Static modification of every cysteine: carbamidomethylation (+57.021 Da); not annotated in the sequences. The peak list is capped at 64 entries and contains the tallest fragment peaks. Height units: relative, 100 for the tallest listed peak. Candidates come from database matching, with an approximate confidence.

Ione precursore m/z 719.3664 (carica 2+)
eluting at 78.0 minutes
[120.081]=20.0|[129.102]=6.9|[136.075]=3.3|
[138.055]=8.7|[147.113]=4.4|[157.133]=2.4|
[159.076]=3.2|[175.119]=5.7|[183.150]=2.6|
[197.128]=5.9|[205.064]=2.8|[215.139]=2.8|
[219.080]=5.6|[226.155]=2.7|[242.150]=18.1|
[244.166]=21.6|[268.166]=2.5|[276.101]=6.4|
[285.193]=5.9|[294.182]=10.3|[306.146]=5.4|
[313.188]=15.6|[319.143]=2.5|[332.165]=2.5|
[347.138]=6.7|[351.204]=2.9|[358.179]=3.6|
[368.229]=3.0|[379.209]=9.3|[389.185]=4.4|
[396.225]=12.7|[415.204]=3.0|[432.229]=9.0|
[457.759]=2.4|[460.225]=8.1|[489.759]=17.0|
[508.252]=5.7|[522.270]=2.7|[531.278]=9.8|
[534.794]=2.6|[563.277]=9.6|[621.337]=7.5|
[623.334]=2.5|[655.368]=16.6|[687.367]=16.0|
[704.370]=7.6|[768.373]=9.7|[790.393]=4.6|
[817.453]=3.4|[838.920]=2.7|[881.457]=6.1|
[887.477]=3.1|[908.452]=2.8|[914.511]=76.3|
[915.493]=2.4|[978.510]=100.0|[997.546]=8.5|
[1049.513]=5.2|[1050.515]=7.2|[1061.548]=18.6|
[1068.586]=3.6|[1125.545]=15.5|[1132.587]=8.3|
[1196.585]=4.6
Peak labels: y8 (978.510); y8-CH4SO (914.511); imm F (120.081); y9-CH4SO (1061.548); b3 (242.150); y8²⁺ (489.759); precursor-CH4SO²⁺ (687.367); b4 (313.188); y9 (1125.545); b5-CH4SO (396.225); y9-CH4SO²⁺ (531.278); y6 (768.373); y9²⁺ (563.277); y3 (379.209); y7-H2O²⁺ (432.229); y10-CH4SO (1132.587); b5 (460.225); y6-CH4SO (704.370); y5 (621.337); y7 (881.457); a4 (285.193); y4 (508.252); y1 (175.119); internal AM[Oxidation] (219.080); y10 (1196.585); internal M[Oxidation]PL (358.179); internal LAM[Oxidation] (332.165); y8-CH4SO²⁺ (457.759)
Ranked matches:
  GALAM[Oxidation]PLM[Oxidation]IEGFR	99%
Elemental formula: C63H104N16O18S2 | Calculated mass: 1436.7156 Da | Explained intensity: 70% | Bond coverage: 9 of 12 | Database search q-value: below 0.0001 | Protein: Tocopherol O-methyltransferase (KIW84_060660, A0A9D4W3I7) | Protein positions: 326-338 | Organism: Pisum sativum | Neutral mass: 1436.718 Da

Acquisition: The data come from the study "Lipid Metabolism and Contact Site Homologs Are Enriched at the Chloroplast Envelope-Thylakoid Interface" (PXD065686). Origin (species): Lathyrus oleraceus. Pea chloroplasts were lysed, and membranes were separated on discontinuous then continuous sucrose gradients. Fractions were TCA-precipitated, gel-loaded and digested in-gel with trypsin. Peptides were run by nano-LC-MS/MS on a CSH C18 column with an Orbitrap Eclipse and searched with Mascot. Sample conditions: material: chloroplast membrane fraction; extract: sucrose gradient membrane fraction, in-gel tryptic digest. The digesting enzyme was trypsin. Measured on Orbitrap Eclipse.